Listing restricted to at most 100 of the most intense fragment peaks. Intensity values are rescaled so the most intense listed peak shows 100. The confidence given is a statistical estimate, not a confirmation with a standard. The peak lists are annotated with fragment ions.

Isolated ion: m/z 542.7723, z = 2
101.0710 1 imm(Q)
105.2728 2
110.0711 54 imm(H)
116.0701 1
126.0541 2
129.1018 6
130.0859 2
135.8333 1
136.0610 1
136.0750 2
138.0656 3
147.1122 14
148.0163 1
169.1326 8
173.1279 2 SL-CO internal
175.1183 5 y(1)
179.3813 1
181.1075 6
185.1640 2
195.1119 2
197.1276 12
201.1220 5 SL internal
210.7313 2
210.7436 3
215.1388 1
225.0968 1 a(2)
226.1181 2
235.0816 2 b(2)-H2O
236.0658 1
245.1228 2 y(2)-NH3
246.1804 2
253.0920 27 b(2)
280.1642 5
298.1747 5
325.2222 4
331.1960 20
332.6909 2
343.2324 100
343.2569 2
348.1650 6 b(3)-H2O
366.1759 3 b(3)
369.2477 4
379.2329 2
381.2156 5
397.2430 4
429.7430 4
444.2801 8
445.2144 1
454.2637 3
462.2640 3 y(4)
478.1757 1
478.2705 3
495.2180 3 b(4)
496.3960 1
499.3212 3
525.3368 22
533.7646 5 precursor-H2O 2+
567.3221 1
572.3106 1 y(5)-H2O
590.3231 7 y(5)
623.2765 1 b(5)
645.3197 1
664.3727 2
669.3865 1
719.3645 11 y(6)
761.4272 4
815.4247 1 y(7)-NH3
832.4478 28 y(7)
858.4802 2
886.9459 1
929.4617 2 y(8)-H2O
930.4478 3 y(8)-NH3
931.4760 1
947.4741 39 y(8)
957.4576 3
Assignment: HDLEQSLSR
Posterior probability: 99%
Precursor mass error: -0.8 ppm
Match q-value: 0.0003

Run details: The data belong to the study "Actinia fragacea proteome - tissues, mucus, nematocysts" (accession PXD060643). This one is from Actinia fragacea. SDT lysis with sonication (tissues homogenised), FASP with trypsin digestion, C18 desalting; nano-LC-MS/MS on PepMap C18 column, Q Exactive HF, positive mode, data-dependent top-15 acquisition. The sample: extract: SDT buffer protein extract, trypsin digest. The proteins had been digested by trypsin. Instrument and fragmentation method: Q Exactive HF, HCD.